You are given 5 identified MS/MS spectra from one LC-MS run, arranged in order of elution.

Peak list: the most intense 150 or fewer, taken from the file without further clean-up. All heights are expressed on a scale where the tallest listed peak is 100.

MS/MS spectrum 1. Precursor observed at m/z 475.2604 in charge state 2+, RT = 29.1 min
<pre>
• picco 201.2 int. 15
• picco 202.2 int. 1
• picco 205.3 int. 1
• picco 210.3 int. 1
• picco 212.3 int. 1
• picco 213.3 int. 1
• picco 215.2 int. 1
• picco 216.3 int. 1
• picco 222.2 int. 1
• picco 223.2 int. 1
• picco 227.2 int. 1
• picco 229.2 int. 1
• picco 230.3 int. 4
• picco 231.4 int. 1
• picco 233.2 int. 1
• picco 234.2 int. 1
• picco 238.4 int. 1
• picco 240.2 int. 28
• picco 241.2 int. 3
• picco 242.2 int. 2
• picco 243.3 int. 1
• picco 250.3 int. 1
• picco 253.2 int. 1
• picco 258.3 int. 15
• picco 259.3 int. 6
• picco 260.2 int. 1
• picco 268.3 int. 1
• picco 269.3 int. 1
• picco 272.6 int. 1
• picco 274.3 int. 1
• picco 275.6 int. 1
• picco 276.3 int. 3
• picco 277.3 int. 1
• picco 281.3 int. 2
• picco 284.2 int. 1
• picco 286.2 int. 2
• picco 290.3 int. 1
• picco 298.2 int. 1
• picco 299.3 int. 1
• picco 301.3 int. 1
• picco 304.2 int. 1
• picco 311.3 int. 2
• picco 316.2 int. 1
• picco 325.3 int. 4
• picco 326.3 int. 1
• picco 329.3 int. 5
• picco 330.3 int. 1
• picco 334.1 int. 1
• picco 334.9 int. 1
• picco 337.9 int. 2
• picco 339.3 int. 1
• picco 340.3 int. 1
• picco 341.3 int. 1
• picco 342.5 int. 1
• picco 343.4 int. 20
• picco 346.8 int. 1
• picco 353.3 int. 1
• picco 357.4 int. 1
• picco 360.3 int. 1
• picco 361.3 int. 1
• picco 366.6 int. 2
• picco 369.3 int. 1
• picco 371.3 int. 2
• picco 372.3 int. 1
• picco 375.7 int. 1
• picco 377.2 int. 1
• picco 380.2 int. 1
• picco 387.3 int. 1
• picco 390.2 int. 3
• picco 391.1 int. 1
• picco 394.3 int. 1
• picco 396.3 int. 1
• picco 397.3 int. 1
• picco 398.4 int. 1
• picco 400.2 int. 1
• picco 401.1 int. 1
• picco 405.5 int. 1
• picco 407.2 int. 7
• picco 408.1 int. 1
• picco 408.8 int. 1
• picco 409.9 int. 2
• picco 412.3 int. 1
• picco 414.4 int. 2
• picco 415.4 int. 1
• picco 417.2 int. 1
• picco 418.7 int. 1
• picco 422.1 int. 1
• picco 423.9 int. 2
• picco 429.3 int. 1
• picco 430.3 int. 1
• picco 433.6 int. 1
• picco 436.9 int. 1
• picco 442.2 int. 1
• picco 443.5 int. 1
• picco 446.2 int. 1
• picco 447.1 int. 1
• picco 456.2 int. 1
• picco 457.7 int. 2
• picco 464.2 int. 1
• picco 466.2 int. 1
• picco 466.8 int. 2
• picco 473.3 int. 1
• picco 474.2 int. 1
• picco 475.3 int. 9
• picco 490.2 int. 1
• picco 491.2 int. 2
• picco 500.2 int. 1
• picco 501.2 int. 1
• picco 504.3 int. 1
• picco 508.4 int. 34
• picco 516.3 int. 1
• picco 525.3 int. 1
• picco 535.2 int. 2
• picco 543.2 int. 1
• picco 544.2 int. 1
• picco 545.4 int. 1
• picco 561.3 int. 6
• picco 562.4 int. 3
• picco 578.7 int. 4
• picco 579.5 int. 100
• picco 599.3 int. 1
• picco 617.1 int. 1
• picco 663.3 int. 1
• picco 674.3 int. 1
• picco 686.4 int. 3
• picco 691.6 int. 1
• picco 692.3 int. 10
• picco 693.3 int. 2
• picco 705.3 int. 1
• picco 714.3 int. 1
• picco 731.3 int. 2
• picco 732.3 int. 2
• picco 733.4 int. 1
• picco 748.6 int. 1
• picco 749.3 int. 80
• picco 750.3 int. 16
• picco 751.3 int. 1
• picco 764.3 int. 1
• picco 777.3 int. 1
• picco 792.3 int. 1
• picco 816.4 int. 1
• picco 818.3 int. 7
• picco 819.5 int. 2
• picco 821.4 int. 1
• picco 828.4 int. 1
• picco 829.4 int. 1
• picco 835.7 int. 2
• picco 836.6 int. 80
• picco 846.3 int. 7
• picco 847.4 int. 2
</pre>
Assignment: LSGIATMTR
Est. probability: 0.99
Theoretical neutral mass: 948.5063 Da; Precursor mass error: -0.0 ppm
Fragment matches:
- 579.5: y5
- 749.3: y7
- 836.6: y8
- 508.4: y4
- 240.2: b3-H2O
- 343.4: a4
- 750.3: y7 isotope
- 258.3: b3
- 201.2: b2
- 407.2: y3
- 230.3: a3
- 276.3: y2
- 371.3: b4
- 408.1: y3 isotope

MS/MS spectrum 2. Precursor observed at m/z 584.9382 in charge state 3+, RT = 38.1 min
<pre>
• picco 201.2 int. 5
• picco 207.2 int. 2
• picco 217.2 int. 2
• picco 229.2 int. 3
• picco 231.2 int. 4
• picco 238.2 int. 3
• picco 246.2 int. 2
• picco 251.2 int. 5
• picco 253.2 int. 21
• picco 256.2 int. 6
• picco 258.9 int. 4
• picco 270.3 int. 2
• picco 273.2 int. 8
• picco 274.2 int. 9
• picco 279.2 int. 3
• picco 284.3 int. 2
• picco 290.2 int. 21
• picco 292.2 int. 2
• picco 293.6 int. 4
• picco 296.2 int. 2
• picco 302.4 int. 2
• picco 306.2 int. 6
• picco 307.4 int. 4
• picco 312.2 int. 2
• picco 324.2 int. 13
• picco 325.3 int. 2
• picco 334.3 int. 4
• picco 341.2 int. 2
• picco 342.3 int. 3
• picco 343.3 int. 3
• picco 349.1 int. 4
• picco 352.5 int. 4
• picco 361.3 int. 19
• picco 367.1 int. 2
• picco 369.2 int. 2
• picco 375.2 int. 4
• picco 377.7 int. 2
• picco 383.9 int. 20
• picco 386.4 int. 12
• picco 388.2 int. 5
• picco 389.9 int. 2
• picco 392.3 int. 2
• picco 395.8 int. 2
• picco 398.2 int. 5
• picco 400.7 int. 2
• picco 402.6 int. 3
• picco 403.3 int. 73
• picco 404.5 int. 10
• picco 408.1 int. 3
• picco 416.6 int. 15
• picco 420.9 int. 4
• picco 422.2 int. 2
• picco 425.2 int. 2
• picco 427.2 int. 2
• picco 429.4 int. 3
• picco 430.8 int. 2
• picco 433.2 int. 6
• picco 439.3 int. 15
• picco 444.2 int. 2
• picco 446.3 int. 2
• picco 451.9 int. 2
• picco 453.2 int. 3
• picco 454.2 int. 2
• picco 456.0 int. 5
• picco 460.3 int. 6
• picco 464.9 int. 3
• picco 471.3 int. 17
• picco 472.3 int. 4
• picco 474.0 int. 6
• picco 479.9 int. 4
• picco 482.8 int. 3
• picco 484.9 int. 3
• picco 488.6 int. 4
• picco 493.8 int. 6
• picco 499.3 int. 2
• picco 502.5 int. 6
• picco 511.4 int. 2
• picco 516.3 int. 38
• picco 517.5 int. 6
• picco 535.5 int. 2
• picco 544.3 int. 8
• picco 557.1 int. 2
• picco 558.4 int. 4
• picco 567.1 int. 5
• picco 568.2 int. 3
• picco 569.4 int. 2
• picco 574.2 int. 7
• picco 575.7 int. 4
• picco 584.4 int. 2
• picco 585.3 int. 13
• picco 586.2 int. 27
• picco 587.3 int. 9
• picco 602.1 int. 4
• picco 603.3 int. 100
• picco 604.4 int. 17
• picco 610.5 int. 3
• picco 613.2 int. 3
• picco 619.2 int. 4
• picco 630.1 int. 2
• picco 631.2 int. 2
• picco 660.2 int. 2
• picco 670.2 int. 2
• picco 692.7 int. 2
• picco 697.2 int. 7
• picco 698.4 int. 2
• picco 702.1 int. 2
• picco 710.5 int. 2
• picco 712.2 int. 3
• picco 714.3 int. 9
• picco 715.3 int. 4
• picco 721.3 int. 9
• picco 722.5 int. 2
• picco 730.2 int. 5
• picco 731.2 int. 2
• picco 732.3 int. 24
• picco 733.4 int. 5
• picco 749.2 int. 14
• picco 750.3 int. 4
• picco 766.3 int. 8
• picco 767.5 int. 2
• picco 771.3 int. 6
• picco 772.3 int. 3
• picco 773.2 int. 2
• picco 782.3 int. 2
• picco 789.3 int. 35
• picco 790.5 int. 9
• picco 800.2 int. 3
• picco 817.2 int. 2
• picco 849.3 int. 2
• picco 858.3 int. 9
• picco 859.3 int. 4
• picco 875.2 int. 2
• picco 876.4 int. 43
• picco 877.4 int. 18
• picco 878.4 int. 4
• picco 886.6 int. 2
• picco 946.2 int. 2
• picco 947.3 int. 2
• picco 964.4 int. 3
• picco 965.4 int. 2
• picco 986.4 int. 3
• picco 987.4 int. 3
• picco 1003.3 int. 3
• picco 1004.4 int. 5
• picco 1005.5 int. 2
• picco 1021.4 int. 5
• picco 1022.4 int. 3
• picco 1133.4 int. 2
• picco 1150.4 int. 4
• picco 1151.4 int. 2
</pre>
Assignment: FWHDYQSGESLLDR
Est. probability: 0.99
Theoretical neutral mass: 1751.7903 Da; Precursor mass error: +1.4 ppm
Fragment matches:
- 603.3: y5
- 403.3: y3
- 876.4: y8
- 516.3: y4
- 789.3: y7
- 732.3: y6 or b12(2+)
- 290.2: y2
- 471.3: b3
- 604.4: y5 isotope
- 749.2: b5
- 404.5: y3 isotope
- 790.5: y7 isotope
- 714.3: y6-H2O
- 721.3: a5
- 517.5: y4 isotope
- 1021.4: b8
- 334.3: b2
- 1150.4: b9
- 472.3: b3 isotope
- 750.3: b5 isotope
- 964.4: b7
- 1022.4: b8 isotope
- 965.4: b7 isotope
- 1151.4: b9 isotope

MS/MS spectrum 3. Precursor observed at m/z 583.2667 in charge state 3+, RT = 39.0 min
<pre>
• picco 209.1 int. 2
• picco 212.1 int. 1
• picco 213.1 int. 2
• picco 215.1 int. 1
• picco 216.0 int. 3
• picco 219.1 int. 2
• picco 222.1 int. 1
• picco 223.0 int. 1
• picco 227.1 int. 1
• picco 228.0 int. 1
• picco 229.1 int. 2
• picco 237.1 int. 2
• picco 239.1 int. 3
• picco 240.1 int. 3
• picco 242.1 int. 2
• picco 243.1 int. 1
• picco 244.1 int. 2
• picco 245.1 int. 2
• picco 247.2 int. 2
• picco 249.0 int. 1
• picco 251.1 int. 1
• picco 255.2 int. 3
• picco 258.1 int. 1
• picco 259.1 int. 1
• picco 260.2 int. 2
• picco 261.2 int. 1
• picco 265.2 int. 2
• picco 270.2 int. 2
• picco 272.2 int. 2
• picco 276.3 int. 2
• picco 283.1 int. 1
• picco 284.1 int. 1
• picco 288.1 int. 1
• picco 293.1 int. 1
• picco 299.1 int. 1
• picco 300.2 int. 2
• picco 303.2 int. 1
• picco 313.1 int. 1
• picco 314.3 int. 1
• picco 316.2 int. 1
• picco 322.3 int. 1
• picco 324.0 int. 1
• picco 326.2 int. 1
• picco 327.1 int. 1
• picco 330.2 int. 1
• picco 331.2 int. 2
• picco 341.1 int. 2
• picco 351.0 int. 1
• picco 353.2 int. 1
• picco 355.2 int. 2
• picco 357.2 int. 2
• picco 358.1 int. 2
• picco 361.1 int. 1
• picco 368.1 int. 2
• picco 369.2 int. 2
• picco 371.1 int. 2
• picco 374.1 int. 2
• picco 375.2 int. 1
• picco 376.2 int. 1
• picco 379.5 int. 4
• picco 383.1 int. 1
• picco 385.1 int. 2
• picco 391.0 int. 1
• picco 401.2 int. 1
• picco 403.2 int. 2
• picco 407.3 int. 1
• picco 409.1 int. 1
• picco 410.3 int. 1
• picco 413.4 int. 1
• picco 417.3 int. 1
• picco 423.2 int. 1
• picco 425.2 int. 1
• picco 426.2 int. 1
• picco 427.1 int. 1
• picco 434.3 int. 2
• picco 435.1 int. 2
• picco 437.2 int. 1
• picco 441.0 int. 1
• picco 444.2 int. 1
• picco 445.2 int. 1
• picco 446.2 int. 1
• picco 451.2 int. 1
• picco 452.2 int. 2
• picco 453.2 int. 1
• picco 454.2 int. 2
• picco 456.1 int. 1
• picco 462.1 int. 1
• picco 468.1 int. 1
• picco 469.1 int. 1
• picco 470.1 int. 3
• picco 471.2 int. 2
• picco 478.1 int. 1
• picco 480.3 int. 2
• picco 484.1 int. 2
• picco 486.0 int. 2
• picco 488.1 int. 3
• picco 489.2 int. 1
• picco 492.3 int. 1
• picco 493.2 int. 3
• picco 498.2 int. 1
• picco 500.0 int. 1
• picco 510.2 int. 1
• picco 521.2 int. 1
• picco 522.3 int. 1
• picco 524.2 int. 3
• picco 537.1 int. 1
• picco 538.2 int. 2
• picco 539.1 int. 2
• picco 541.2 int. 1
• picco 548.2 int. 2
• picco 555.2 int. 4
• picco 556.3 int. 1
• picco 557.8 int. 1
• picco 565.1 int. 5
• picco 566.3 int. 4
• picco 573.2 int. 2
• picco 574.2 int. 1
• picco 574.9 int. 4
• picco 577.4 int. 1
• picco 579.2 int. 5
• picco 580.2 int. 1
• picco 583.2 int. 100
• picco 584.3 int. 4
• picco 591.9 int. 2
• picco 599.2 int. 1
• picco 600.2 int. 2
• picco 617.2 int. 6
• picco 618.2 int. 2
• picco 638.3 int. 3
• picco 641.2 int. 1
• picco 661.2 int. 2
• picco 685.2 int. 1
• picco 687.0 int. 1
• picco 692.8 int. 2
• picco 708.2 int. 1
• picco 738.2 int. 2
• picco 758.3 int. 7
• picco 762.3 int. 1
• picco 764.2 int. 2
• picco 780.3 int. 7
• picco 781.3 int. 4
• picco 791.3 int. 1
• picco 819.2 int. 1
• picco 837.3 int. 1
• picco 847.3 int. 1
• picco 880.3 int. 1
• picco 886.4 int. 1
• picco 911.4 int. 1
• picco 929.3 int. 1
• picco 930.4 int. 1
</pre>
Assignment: TNYTLDEMYENNIK
Est. probability: 0.99
Theoretical neutral mass: 1746.7771 Da; Precursor mass error: +0.7 ppm
Fragment matches:
- 780.3: y6
- 617.2: y5
- 781.3: y6 isotope
- 488.1: y4
- 470.1: y4-H2O
- 216.0: b2
- 480.3: b4
- 260.2: y2
- 618.2: y5 isotope
- 374.1: y3
- 489.2: y4 isotope
- 911.4: y7
- 708.2: b6
- 837.3: b7

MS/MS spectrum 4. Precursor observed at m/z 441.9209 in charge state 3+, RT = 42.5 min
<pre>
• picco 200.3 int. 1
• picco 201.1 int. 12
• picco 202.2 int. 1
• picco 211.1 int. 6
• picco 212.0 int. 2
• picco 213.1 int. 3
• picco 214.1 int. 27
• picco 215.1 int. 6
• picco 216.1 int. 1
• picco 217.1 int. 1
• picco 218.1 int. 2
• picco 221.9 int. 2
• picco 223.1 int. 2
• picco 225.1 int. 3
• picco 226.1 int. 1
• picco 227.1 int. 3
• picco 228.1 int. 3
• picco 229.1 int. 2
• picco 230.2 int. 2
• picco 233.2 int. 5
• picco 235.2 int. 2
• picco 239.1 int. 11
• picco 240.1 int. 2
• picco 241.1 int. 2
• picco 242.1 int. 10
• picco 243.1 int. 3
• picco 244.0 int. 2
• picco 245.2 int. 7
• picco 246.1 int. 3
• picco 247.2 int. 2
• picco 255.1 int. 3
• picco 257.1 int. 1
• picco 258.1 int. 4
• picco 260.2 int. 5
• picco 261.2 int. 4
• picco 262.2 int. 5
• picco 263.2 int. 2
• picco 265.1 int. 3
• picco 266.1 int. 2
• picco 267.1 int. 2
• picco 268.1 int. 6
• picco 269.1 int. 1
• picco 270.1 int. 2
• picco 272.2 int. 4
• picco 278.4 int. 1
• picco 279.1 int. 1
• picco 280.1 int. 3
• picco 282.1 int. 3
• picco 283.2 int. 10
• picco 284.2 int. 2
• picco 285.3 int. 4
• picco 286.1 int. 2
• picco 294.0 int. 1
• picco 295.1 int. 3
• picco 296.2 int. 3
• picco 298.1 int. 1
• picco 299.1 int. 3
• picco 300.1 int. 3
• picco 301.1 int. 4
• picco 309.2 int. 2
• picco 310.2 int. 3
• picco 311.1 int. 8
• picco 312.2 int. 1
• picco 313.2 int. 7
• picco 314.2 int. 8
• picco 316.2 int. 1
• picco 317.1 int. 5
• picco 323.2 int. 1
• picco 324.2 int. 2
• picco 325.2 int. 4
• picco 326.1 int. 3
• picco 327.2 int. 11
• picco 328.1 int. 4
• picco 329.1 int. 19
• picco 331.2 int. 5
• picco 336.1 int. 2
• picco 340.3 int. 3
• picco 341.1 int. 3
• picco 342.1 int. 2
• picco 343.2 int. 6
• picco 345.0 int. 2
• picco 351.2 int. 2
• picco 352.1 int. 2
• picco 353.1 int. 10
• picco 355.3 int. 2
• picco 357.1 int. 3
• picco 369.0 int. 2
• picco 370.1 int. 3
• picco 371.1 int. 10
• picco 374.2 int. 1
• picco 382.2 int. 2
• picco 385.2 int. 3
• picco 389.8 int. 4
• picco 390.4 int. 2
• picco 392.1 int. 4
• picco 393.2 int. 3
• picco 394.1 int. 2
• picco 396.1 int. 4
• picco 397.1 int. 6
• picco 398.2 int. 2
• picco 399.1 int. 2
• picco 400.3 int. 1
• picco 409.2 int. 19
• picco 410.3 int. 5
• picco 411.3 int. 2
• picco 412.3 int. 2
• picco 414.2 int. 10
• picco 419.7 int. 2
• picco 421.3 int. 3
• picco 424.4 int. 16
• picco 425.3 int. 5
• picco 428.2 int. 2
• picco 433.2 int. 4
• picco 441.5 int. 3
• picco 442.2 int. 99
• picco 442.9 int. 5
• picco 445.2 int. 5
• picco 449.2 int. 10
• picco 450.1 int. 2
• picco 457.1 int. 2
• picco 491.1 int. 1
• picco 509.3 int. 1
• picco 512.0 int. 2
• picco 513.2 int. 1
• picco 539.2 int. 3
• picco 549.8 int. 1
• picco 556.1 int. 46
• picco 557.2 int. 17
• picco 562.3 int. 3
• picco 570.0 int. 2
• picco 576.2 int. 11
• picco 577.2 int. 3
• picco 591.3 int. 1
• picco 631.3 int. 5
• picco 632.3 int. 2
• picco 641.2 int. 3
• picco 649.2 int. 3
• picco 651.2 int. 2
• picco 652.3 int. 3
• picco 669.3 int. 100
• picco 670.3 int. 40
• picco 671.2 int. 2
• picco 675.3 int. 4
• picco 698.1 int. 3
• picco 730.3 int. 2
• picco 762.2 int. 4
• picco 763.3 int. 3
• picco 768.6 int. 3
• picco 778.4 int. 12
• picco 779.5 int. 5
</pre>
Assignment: THPIISVMNALK
Est. probability: 0.90
Theoretical neutral mass: 1322.7380 Da; Precursor mass error: +2.1 ppm
Fragment matches:
- 576.2: y5
- 239.1: b2
- 242.1: y2-H2O
- 449.2: b4
- 445.2: y4
- 260.2: y2
- 331.2: y3
- 675.3: y6
- 562.3: b5
- 577.2: y5 isotope
- 336.1: b3
- 450.1: b4 isotope

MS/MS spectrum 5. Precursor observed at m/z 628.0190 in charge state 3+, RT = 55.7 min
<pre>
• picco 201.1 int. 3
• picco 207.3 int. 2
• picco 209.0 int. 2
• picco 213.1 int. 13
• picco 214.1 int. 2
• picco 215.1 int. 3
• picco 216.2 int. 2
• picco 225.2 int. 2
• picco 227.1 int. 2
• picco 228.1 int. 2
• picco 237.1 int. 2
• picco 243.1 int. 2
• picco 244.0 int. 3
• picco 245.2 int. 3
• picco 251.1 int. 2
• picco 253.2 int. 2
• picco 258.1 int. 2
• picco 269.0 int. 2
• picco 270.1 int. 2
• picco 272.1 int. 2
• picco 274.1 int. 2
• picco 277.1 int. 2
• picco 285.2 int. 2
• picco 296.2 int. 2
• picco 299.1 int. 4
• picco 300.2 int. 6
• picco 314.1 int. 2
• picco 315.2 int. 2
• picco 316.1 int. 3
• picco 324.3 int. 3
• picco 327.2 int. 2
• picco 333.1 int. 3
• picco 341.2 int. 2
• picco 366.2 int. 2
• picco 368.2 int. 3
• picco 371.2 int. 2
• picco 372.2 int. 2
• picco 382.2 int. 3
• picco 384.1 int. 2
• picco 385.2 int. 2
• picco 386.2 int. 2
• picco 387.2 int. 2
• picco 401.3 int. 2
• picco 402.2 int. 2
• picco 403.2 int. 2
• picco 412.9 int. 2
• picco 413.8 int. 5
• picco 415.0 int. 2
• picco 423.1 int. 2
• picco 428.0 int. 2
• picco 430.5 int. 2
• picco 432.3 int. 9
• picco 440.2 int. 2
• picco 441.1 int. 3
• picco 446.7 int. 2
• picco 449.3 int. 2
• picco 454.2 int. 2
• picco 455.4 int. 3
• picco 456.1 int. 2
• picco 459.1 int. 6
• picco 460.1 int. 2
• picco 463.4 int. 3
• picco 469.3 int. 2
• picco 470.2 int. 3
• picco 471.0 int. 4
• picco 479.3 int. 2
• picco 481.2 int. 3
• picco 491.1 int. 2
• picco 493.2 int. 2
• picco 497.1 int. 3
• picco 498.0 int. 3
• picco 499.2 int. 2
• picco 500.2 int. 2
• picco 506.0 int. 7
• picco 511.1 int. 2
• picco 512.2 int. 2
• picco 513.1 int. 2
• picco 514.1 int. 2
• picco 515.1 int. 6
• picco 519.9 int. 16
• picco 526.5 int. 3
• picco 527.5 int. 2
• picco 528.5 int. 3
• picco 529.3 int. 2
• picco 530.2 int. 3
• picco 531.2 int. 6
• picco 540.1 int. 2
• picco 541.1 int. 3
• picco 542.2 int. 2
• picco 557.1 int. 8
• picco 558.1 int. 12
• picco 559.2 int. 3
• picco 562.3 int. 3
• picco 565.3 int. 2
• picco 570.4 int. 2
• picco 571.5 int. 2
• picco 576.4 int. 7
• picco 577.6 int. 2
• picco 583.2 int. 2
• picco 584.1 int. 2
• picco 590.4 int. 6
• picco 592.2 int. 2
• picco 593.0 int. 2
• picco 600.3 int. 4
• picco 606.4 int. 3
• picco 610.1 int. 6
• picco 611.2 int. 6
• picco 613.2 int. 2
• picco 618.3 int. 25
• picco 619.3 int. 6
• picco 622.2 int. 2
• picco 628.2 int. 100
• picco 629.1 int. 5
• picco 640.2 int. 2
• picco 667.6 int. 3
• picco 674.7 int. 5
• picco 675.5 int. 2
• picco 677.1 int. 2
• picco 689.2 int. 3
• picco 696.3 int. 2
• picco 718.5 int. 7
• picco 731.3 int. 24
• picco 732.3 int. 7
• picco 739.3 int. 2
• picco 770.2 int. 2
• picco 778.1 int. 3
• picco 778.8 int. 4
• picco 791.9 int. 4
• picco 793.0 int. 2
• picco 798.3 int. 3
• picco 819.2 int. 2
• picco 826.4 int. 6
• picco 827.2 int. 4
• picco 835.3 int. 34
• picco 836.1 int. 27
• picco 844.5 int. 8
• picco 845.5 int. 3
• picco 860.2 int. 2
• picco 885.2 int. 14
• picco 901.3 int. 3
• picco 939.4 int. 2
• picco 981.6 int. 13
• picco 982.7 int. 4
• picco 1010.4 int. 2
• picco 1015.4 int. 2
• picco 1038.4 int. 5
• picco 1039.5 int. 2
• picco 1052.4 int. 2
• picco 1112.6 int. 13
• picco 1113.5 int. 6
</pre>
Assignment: IVSFSHVMHIISVVTGR
Est. probability: 0.99
Theoretical neutral mass: 1881.0295 Da; Precursor mass error: +3.0 ppm
Fragment matches:
- 835.3: y15(2+)
- 618.3: y6
- 731.3: y7
- 519.9: b9(2+)
- 885.2: y16(2+)
- 213.1: b2
- 1112.6: y10
- 981.6: y9
- 432.3: y4
- 557.1: y10(2+)
- 844.5: y8
- 718.5: y13(2+)
- 732.3: y7 isotope
- 576.4: b10(2+)
- 300.2: b3
- 619.3: y6 isotope
- 531.2: y5
- 1113.5: y10 isotope
- 1038.4: b9
- 674.7: y12(2+)
- 413.8: y8-H2O(2+)
- 791.9: y14(2+)
- 982.7: y9 isotope
- 606.4: y11(2+)
- 667.6: b12-H2O(2+)
- 333.1: y3
- 1039.5: b9 isotope

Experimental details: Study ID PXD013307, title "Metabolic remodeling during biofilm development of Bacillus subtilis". In terms of species, the sample is from Bacillus subtilis subsp. subtilis NCIB 3610 = ATCC 6051 = DSM 10. Time-resolved study of metabolic remodeling during pellicle biofilm development in Bacillus subtilis, combining metabolomics, transcriptomics and proteomics. Biofilm cells were sampled at time points from 8 to 32 hours of growth; these runs are proteomic analyses of late biofilm time points. Cell pellets lysed in 6 M guanidine HCl with heating, methanol precipitation, reduction/alkylation (TCEP/CAA) in urea, overnight trypsin digestion, Strata-X desalting; peptides analysed by nanoLC-MS/MS on Orbitrap instruments. The sample: strain: NCIB 3610; material: pellicle biofilm cells; time: 28 h. The protease here was trypsin. Fragmentation was done with HCD. Fragment tolerance: 0.5 m/z.